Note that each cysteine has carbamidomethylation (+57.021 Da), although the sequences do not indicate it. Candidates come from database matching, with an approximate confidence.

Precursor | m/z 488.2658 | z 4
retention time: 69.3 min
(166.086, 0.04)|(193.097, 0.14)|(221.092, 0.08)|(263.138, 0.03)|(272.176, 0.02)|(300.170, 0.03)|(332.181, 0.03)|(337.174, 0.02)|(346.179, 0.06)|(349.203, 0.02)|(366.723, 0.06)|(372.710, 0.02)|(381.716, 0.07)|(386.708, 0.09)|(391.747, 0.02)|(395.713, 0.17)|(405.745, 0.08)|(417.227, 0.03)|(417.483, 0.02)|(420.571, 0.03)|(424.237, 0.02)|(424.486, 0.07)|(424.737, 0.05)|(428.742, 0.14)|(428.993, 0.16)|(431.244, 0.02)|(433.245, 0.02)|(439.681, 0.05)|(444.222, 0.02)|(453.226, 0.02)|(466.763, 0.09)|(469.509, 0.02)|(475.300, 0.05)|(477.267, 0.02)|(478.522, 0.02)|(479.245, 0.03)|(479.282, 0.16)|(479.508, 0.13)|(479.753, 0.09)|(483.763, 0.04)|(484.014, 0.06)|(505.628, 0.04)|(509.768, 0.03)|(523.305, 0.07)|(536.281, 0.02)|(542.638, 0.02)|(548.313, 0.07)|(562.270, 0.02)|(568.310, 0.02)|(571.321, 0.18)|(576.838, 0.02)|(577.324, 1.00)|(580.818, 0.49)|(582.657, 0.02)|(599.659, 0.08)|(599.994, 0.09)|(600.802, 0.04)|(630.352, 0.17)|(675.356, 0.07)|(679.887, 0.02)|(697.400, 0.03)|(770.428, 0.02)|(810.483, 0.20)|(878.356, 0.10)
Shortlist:
  GYSQRVVDLAEVTAKKW | almost certain
Modified residues: none | Formula: C88H140N24O26 | Calculated monoisotopic mass: 1949.0371 Da | Protein: Glyceraldehyde-3-phosphate dehydrogenase A, chloroplastic (GAPA, P50362) | Protein's organism: Chlamydomonas reinhardtii | Measured neutral mass: 1949.034 Da
What each peak is:
* 193.097 = a2
* 221.092 = b2
* 337.174 = b6-H2O^2
* 346.179 = b6^2
* 349.203 = y9^3
* 366.723 = y6^2
* 386.708 = b7-H2O^2
* 395.713 = b7^2
* 420.571 = y11^3
* 431.244 = y7^2
* 433.245 = y15^4
* 444.222 = b8-H2O^2
* 453.226 = b8^2
* 466.763 = y8^2
* 483.763 = precursor-H2O^4
* 484.014 = precursor-NH3^4
* 505.628 = y13^3
* 509.768 = b9^2
* 523.305 = y9^2
* 536.281 = b10-H2O^2
* 548.313 = y14^3
* 577.324 = y15^3
* 580.818 = y10^2
* 582.657 = b16^3
* 600.802 = b11-H2O^2
* 630.352 = y11^2
* 679.887 = y12^2

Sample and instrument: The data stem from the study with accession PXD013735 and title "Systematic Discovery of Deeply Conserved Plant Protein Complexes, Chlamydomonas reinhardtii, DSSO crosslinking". Organism: Chlamydomonas reinhardtii. Sample conditions: run type: fraction series; strain: UTEX 90; material: whole-cell native extract; treatment: DSSO crosslinking (0.5 mM, 1 hour); extract: size exclusion chromatography fraction of native extract; fraction: SEC fraction 19. Digestion was done with chymotrypsin. Precursors were fragmented using CID; instrument: Orbitrap Fusion Lumos.